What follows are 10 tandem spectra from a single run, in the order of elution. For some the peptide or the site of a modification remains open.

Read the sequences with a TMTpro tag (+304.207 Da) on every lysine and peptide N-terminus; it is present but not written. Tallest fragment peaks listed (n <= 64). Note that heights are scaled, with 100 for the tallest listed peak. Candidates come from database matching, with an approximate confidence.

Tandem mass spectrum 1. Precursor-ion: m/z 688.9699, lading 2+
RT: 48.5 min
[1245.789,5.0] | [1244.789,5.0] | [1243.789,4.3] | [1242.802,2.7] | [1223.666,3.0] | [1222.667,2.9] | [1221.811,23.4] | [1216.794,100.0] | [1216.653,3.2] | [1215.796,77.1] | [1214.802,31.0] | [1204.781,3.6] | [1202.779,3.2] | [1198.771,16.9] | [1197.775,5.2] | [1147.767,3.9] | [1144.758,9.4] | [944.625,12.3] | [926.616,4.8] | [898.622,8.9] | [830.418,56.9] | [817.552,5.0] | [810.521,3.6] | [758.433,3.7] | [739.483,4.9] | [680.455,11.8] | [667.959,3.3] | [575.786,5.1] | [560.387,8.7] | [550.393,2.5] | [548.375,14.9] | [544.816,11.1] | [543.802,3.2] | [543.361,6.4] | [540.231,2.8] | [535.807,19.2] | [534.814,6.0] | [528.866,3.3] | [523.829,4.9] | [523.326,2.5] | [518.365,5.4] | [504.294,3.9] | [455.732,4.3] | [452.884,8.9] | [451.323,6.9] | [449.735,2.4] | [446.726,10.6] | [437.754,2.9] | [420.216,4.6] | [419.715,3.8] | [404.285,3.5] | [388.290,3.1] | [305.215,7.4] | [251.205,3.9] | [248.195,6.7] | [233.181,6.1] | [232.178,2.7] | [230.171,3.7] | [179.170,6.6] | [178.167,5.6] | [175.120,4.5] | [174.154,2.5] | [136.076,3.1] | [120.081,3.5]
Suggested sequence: VRPVAVK [uncertain]
Annotated peaks: 451.323 -> y1 | 550.393 -> y2 | 817.552 -> y5 | 404.285 -> b1 | 560.387 -> b2 | 926.616 -> b6 | 543.361 -> b2-NH3 | 739.483 -> b4-NH3 | 810.521 -> b5-NH3 | 898.622 -> a6 | 680.455 -> precursor-NH3^2 | 305.215 -> tag ion

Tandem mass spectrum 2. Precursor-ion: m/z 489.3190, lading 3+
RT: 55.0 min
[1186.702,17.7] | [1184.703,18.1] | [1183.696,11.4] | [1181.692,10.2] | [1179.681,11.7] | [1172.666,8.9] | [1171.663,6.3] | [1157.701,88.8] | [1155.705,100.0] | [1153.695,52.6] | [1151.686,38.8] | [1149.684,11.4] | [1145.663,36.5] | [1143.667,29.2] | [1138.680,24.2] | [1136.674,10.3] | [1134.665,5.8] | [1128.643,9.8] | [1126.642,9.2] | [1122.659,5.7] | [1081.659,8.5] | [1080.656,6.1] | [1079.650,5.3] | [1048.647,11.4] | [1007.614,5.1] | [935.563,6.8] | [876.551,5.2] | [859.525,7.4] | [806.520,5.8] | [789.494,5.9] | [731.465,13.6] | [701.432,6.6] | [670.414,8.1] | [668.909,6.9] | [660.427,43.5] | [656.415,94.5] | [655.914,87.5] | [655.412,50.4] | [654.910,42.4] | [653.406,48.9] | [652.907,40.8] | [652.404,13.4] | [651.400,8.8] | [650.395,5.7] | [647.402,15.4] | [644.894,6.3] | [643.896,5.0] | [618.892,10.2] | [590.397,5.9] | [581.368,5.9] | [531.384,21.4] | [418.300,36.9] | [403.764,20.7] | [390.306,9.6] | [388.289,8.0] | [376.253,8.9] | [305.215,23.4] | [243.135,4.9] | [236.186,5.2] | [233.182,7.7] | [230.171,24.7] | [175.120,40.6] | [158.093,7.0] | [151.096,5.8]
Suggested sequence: LLEAQKR [probable]
Cleavages seen: 6 of 6
Order taken from the database: none
Annotated peaks: 175.120 -> y1 | 806.520 -> y4 | 403.764 -> y4^2 | 935.563 -> y5 | 1048.647 -> y6 | 418.300 -> b1 | 531.384 -> b2 | 660.427 -> b3 | 731.465 -> b4 | 859.525 -> b5 | 158.093 -> y1-NH3 | 590.397 -> y2-NH3 | 789.494 -> y4-NH3 | 390.306 -> a1 | 305.215 -> tag ion

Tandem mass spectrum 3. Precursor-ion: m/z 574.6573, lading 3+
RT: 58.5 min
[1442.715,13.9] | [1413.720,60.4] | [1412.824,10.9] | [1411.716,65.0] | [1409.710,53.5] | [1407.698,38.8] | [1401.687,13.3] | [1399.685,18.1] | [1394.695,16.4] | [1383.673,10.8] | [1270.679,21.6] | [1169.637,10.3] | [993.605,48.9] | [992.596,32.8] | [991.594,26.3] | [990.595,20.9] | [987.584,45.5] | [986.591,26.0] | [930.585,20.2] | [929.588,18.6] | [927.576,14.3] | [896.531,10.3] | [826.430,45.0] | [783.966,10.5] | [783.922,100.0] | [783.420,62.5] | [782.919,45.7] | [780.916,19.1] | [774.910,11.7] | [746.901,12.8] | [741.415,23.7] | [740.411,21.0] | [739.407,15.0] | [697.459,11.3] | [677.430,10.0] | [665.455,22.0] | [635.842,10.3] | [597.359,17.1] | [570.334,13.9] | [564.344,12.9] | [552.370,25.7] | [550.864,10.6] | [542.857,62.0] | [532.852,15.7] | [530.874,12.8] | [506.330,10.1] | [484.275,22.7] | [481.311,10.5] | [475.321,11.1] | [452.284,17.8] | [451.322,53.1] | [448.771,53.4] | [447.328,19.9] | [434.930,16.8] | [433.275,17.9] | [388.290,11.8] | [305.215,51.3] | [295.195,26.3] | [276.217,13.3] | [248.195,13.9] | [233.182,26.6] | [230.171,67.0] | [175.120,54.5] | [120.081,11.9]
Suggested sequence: FTTGDAMSKR [uncertain]
Annotated peaks: 175.120 -> y1 | 896.531 -> y5 | 448.771 -> y5^2 | 1169.637 -> y8 | 1270.679 -> y9 | 635.842 -> y9^2 | 452.284 -> b1 | 826.430 -> b5 | 677.430 -> y3-NH3 | 120.081 -> Imm-F | 305.215 -> tag ion

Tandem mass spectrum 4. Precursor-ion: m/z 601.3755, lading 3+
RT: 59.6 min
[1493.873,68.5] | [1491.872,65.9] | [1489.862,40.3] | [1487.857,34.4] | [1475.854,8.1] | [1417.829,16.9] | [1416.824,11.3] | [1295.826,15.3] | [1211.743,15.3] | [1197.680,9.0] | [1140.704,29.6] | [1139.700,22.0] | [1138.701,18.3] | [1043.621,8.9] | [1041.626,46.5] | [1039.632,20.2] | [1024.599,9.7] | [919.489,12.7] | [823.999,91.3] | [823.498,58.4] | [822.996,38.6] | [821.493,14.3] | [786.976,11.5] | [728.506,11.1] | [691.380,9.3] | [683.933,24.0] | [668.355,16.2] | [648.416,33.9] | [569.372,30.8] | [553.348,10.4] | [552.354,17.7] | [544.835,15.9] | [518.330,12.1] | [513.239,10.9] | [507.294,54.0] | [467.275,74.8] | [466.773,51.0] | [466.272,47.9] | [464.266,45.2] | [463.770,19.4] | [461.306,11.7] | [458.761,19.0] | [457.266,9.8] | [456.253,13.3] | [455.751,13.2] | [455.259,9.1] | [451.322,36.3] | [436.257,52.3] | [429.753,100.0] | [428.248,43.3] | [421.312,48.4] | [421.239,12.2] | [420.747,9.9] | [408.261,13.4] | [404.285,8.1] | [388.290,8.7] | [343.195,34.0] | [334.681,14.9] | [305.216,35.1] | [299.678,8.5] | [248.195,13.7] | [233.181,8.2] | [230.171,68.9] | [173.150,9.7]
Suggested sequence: MAPSVEKK [probable]
Cleavages seen: 5 of 7
Protein's organism: Mus musculus
Order taken from the database: P3-S4, V5-E6
Annotated peaks: 451.322 -> y1 | 1295.826 -> y6 | 648.416 -> y6^2 | 683.933 -> y7^2 | 436.257 -> b1 | 507.294 -> b2 | 691.380 -> b4 | 919.489 -> b6 | 408.261 -> a1 | 305.216 -> tag ion

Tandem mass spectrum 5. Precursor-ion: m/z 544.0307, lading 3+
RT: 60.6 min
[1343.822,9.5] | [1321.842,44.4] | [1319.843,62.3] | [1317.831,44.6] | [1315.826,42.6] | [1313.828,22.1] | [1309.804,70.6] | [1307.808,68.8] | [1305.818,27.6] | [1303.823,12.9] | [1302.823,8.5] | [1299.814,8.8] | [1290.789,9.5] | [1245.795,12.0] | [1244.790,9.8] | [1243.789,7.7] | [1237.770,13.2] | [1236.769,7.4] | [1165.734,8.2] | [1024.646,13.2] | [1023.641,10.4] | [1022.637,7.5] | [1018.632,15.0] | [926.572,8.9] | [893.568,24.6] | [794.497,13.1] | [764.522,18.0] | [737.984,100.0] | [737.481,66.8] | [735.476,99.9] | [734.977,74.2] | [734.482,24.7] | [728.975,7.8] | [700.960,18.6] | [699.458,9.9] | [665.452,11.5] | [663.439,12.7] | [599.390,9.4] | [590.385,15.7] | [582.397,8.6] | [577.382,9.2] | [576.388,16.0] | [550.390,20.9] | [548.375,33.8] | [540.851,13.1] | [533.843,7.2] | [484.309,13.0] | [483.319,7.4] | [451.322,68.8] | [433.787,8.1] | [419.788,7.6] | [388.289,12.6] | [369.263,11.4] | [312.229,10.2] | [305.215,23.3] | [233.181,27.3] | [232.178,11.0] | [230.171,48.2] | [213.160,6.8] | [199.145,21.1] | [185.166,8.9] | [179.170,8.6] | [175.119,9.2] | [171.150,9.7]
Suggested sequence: no confident match

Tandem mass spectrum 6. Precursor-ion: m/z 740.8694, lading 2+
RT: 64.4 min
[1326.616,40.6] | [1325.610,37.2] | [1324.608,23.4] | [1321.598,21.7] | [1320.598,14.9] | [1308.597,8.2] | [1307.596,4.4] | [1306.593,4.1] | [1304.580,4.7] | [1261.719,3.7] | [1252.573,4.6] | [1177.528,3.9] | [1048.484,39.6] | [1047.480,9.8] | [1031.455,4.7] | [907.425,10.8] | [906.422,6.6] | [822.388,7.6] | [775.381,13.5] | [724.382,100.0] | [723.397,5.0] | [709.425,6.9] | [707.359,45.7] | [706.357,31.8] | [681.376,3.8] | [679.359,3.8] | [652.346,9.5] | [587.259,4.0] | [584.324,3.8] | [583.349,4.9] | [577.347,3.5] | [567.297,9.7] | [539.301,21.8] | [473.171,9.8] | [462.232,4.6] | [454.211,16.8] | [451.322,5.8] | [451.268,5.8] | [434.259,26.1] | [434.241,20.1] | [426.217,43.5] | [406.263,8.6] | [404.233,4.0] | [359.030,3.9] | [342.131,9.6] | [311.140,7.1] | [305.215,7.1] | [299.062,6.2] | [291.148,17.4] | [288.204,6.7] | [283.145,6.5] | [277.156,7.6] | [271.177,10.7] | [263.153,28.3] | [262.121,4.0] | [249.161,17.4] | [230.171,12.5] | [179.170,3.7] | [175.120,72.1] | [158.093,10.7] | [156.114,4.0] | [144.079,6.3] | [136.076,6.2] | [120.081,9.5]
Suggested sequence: EPEDMITGER [uncertain]
Annotated peaks: 175.120 -> y1 | 462.232 -> y4 | 706.357 -> y6 | 1047.480 -> y9 | 434.259 -> b1 | 775.381 -> b4 | 906.422 -> b5 | 158.093 -> y1-NH3 | 406.263 -> a1 | 342.131 -> PED internal | 473.171 -> PEDM internal | 305.215 -> tag ion

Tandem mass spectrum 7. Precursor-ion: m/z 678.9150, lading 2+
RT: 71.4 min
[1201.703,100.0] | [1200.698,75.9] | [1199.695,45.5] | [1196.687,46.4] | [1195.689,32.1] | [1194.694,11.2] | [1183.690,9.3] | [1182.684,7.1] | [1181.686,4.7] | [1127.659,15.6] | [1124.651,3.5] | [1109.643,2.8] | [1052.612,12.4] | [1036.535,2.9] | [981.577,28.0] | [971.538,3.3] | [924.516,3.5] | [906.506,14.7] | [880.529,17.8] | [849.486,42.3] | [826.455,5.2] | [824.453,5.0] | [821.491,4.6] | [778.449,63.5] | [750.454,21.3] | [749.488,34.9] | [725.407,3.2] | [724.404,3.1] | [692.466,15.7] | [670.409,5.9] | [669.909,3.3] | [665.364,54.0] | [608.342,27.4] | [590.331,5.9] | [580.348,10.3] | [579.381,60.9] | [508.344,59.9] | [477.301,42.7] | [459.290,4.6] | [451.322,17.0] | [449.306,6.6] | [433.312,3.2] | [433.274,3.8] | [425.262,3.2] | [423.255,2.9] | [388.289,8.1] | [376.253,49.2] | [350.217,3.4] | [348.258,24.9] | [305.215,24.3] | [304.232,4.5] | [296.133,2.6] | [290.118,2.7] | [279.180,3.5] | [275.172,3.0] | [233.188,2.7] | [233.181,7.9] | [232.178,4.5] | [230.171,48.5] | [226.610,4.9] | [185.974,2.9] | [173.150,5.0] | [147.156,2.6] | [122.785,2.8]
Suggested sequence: ATMGLAGK [secure]
Cleavages seen: 7 of 7
Protein's organism: Mus musculus
Order taken from the database: none
Annotated peaks: 451.322 -> y1 | 508.344 -> y2 | 579.381 -> y3 | 692.466 -> y4 | 749.488 -> y5 | 880.529 -> y6 | 981.577 -> y7 | 376.253 -> b1 | 477.301 -> b2 | 608.342 -> b3 | 665.364 -> b4 | 778.449 -> b5 | 849.486 -> b6 | 906.506 -> b7 | 433.312 -> y1-H2O | 459.290 -> b2-H2O | 590.331 -> b3-H2O | 348.258 -> a1 | 449.306 -> a2 | 580.348 -> a3 | 750.454 -> a5 | 821.491 -> a6 | 669.909 -> precursor-H2O^2 | 290.118 -> TMG internal | 305.215 -> tag ion

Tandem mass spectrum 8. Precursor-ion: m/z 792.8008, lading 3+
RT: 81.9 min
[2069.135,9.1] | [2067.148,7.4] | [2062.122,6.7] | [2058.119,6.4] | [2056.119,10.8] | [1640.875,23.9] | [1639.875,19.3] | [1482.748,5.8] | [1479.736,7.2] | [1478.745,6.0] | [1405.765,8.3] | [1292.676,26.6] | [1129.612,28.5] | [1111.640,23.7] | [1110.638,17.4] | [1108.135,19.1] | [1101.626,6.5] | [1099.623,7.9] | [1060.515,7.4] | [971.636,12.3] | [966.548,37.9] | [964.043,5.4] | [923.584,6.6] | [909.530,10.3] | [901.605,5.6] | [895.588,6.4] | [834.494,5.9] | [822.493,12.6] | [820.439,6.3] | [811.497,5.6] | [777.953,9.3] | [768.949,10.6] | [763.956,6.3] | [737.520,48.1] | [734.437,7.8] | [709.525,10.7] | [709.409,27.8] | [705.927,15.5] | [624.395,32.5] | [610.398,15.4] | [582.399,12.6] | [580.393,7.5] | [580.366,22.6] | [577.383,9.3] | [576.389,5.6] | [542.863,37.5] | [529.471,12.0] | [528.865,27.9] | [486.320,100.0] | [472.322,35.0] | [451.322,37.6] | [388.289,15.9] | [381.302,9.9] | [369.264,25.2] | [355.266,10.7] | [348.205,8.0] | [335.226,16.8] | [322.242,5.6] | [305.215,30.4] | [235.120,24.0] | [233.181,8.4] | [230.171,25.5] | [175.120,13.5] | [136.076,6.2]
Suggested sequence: KPHIYYGSLEEK [secure]
Cleavages seen: 10 of 11
Protein's organism: Mus musculus
Order taken from the database: P2-H3
Annotated peaks: 451.322 -> y1 | 580.366 -> y2 | 709.409 -> y3 | 822.493 -> y4 | 909.530 -> y5 | 966.548 -> y6 | 1129.612 -> y7 | 1292.676 -> y8 | 1405.765 -> y9 | 1639.875 -> y11 | 820.439 -> y11^2 | 737.520 -> b1 | 369.264 -> b1^2 | 971.636 -> b3 | 486.320 -> b3^2 | 542.863 -> b4^2 | 624.395 -> b5^2 | 705.927 -> b6^2 | 734.437 -> b7^2 | 777.953 -> b8^2 | 834.494 -> b9^2 | 768.949 -> b8-H2O^2 | 709.525 -> a1 | 235.120 -> PH internal | 348.205 -> PHI internal | 136.076 -> Imm-Y | 305.215 -> tag ion | 1640.875 -> y11 13C

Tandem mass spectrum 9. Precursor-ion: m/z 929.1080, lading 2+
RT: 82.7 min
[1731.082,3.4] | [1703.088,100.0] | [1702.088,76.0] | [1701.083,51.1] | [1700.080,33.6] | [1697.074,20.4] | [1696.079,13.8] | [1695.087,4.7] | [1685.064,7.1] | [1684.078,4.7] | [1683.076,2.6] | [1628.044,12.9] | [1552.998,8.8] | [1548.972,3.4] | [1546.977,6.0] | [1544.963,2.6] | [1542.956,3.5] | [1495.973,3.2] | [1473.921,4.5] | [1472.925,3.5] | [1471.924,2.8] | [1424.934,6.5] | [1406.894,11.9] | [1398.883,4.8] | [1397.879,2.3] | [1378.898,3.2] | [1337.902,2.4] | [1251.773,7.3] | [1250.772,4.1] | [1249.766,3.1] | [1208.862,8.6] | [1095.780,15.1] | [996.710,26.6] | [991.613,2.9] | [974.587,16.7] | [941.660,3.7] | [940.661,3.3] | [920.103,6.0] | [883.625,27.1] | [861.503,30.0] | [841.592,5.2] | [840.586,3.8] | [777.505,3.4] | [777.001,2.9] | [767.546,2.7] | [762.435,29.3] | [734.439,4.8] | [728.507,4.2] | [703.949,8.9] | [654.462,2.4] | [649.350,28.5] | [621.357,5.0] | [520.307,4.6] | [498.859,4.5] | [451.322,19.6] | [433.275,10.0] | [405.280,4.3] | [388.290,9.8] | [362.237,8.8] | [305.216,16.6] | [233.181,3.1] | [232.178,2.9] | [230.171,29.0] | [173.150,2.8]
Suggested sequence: GASEIVLKK [secure]
Cleavages seen: 8 of 8
Protein's organism: Mus musculus
Order taken from the database: none
Annotated peaks: 451.322 -> y1 | 883.625 -> y2 | 996.710 -> y3 | 1095.780 -> y4 | 1208.862 -> y5 | 1337.902 -> y6 | 1424.934 -> y7 | 1495.973 -> y8 | 362.237 -> b1 | 433.275 -> b2 | 520.307 -> b3 | 649.350 -> b4 | 762.435 -> b5 | 861.503 -> b6 | 974.587 -> b7 | 1406.894 -> b8 | 703.949 -> b8^2 | 405.280 -> a2 | 621.357 -> a4 | 734.439 -> a5 | 1378.898 -> a8 | 920.103 -> precursor-H2O^2 | 305.216 -> tag ion

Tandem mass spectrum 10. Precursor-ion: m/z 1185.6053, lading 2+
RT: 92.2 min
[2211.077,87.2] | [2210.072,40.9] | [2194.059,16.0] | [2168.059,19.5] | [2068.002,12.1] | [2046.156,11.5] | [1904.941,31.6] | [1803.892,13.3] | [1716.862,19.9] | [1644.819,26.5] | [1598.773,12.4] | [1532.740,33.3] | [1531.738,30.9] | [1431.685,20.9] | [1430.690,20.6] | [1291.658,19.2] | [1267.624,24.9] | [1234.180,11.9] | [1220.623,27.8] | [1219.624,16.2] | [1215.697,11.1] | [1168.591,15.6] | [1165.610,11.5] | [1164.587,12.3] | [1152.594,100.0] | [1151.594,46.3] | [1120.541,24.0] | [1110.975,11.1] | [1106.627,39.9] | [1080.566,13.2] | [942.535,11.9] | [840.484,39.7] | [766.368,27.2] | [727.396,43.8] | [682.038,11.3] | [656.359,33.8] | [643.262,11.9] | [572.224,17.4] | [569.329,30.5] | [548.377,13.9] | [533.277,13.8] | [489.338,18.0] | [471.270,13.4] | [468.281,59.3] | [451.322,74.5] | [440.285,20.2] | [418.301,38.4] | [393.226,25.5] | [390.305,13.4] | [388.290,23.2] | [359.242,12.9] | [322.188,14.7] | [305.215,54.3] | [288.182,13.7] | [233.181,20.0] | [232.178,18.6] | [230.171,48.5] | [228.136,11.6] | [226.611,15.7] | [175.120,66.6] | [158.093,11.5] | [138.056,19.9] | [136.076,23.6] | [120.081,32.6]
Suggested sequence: YTSALTYDAVQVMTEAFR [probable]
Cleavages seen: 10 of 17
Protein's organism: Mus musculus
Order taken from the database: T6-D8, V10-E15
Annotated peaks: 175.120 -> y1 | 322.188 -> y2 | 393.226 -> y3 | 1080.566 -> y9 | 1151.594 -> y10 | 468.281 -> b1 | 569.329 -> b2 | 656.359 -> b3 | 727.396 -> b4 | 840.484 -> b5 | 1219.624 -> b8 | 158.093 -> y1-NH3 | 440.285 -> a1 | 120.081 -> Imm-F | 136.076 -> Imm-Y | 305.215 -> tag ion

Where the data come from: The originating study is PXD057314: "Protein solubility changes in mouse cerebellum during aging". The sample derives from Mus musculus. Digestion protease: trypsin. Fragmentation was carried out by HCD, with Orbitrap Exploris 480 as the instrument.